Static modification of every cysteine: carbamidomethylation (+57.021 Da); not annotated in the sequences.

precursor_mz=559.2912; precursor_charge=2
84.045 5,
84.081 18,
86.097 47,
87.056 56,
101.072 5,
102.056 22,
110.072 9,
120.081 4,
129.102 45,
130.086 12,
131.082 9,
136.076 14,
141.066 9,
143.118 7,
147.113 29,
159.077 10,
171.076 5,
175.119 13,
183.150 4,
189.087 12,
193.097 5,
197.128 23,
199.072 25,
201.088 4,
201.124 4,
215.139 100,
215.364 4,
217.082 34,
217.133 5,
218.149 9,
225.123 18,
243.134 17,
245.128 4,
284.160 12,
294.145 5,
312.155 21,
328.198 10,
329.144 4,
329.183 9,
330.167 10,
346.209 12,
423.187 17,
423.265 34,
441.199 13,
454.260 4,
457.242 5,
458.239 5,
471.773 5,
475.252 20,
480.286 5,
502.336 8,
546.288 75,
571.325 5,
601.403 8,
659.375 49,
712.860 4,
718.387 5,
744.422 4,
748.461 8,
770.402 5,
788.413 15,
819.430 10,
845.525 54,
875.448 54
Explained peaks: 147.113 = y1 +K, 218.149 = y2 +A, 346.209 = y3 +Q, 475.252 = y4 +E, 546.288 = y5 +A, 659.375 = y6 +I, 788.413 = y7 +E, 875.448 = y8 +S, 243.134 = b2 +EL, 330.167 = b3 +S, 129.102 = y1-H2O, 130.086 = y1-NH3, 201.124 = y2-NH3, 328.198 = y3-H2O, 329.183 = y3-NH3, 457.242 = y4-H2O, 770.402 = y7-H2O, 225.123 = b2-H2O, 312.155 = b3-H2O, 441.199 = b4-H2O, 102.056 = a1, 215.139 = a2, 189.087 = internal-SE-CO, 199.072 = internal-SE-H2O, 201.088 = internal-AE, 217.082 = internal-SE, 329.144 = internal-AEQ, 84.045 = E-H2O immonium, 84.081 = K-NH3 immonium, 86.097 = L/I immonium, 101.072 = Q immonium
Best hit: ELSEIAEQAK - firm
Elemental formula: C47H80N12O19
Theoretical neutral mass: 1116.5663 Da
Intensity explained: 66%
Cleavages seen: 8 of 9
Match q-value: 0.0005
Precursor neutral mass: 1116.568 Da

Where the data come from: The proteins had been digested by trypsin. These spectra were measured on Q Exactive HF.